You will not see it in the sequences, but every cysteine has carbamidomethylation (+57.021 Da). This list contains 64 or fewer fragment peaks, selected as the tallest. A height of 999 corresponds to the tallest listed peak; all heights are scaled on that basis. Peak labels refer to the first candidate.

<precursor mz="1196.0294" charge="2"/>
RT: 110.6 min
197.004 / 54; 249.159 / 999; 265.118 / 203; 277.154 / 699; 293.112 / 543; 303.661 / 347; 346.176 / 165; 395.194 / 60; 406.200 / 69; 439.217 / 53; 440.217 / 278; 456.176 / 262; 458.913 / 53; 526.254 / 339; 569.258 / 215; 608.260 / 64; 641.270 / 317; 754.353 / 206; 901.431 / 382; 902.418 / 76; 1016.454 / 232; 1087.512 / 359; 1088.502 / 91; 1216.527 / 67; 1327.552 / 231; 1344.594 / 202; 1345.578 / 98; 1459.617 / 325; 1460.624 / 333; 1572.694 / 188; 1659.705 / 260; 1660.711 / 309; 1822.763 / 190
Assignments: 439.217 = y3+, 526.254 = y4+, 641.270 = y5+, 754.353 = y6+, 901.431 = y7+, 1016.454 = y8+, 1087.512 = y9+, 1216.527 = y10+, 1344.594 = y11+, 1459.617 = y12+, 1572.694 = y13+, 277.154 = b2+, 440.217 = b3+, 569.258 = b4+, 1327.552 = y11-NH3+, 249.159 = a2+, 265.118 = int(YE-CO), 293.112 = int(YE), 456.176 = int(YEY), 1460.624 = y12+ M+1
Interpretation: YIYEYSLDQEADFLDSYEK (high, 99%)
Modifications: none | Formula: C110H151N21O39 | Precursor error: -1.5 ppm | Intensity explained: 78% | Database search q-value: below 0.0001 | Protein: Aldehyde-alcohol dehydrogenase (adhE, A0AAX1K2M4) | Organism: Streptococcus mutans | Precursor neutral mass: 2390.044 Da | Residues whose order the peaks leave open: Y1-I2, Y5-S6, Y17-K19

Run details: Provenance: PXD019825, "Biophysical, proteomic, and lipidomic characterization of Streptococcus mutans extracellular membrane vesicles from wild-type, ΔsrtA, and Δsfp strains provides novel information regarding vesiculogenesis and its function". Species of origin: Streptococcus mutans serotype C. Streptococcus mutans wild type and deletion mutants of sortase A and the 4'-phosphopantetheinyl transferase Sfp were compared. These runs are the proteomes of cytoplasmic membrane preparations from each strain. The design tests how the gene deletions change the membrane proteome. Bligh and Dyer protein extraction, trypsin/Lys-C digestion, nanoLC on C18 with a 260 min gradient, Q Exactive HF Orbitrap, label-free, data-dependent acquisition. Conditions of this sample: material: cytoplasmic membrane; medium: Terleckyj defined medium; genotype: wild type. The proteins had been digested by trypsin. What were the spectra measured on? Q Exactive HF.